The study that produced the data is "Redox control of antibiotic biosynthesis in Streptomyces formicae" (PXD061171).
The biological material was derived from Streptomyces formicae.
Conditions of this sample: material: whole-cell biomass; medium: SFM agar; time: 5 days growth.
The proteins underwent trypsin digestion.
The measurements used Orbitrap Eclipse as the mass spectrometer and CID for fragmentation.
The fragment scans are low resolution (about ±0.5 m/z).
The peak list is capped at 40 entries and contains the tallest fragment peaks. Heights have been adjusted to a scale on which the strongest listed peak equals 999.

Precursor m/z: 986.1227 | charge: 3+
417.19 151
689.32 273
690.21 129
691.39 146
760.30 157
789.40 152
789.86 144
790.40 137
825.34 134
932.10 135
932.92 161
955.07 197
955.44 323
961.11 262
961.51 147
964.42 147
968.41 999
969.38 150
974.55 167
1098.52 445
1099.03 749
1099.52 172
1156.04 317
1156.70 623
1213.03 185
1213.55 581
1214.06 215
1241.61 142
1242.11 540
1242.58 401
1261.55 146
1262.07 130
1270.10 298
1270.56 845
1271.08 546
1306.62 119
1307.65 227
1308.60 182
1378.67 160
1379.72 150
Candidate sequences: {"(tmtpro)-GETVDADADQAEAADK(tmtpro)DN(deam)GGPDEG": "low", "(tmtpro)-GETVDADADQAEAADK(tmtpro)DNGGPDEG via the M+1 peak": "very low"}
The extra dalton could be deamidation or an isotope peak.
Precursor neutral mass: 2955.346 Da
Labelled peaks (first sequence):
- 417.19: y4+
- 691.39: b4+
- 1306.62: b10+
- 789.40: b13++
- 1099.03: b16++
- 1156.04: b17++
- 1213.55: b18++
- 1242.11: b19++
- 1270.56: b20++
- 1261.55: b20-H2O++
- 964.42: a7+